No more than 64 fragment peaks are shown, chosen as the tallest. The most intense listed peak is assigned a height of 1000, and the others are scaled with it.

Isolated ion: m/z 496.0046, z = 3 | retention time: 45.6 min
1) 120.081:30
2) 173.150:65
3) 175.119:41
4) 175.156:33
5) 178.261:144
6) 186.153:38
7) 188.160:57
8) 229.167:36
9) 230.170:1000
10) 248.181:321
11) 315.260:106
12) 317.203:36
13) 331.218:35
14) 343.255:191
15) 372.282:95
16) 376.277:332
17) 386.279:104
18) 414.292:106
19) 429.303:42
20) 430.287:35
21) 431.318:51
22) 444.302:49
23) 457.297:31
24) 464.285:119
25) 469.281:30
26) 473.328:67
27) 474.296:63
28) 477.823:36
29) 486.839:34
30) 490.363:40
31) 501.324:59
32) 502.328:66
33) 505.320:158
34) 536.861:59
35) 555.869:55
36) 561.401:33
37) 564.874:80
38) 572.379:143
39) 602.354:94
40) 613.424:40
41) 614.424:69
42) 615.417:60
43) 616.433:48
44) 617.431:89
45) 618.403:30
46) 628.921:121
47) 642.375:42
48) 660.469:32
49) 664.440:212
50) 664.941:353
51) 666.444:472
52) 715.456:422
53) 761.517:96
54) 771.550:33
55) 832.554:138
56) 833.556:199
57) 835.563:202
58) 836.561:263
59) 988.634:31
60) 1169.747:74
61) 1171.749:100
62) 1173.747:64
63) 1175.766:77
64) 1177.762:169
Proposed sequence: [TMT6plex]-LAK[TMT6plex]PLEK[TMT6plex] - 99%
Modifications: a TMT 6/10/11-plex tag on the N-terminus, a TMT 6/10/11-plex tag on K3 and a TMT 6/10/11-plex tag on K7 | Molecular formula: C61[13C]12H127N12[15N]3O16 | Calculated monoisotopic mass: 1484.9899 Da | Bonds covered: 6 of 6 | Measured neutral mass: 1484.992 Da
Assigned peaks:
1) 120.081:30 ?
2) 173.150:65 ?
3) 175.119:41 ?
4) 175.156:33 ?
5) 178.261:144 ?
6) 186.153:38 ?
7) 188.160:57 ?
8) 229.167:36 ?
9) 230.170:1000 intact tag
10) 248.181:321 ?
11) 315.260:106 a1
12) 317.203:36 ?
13) 331.218:35 ?
14) 343.255:191 b1
15) 372.282:95 ?
16) 376.277:332 y1
17) 386.279:104 b3^2
18) 414.292:106 b2
19) 429.303:42 ?
20) 430.287:35 ?
21) 431.318:51 ?
22) 444.302:49 ?
23) 457.297:31 ?
24) 464.285:119 ?
25) 469.281:30 ?
26) 473.328:67 ?
27) 474.296:63 ?
28) 477.823:36 ?
29) 486.839:34 ?
30) 490.363:40 ?
31) 501.324:59 ?
32) 502.328:66 ?
33) 505.320:158 y2
34) 536.861:59 y5^2
35) 555.869:55 b6^2
36) 561.401:33 ?
37) 564.874:80 ?
38) 572.379:143 y6^2
39) 602.354:94 ?
40) 613.424:40 ?
41) 614.424:69 ?
42) 615.417:60 ?
43) 616.433:48 ?
44) 617.431:89 ?
45) 618.403:30 y3
46) 628.921:121 ?
47) 642.375:42 ?
48) 660.469:32 ?
49) 664.440:212 ?
50) 664.941:353 ?
51) 666.444:472 ?
52) 715.456:422 y4
53) 761.517:96 ?
54) 771.550:33 b3
55) 832.554:138 ?
56) 833.556:199 ?
57) 835.563:202 ?
58) 836.561:263 ?
59) 988.634:31 ?
60) 1169.747:74 ?
61) 1171.749:100 ?
62) 1173.747:64 ?
63) 1175.766:77 ?
64) 1177.762:169 ?

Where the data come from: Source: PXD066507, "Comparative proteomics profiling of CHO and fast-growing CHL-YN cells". Derived from Cricetulus griseus. Experimental condition: tmt channels: CHO-K1-IgG cells, CHL-YN-IgG cells, lung tissue (triplicates); fraction: 24. Proteins were digested with trypsin. Fragment spectra were generated by HCD and measured on Orbitrap Fusion Lumos.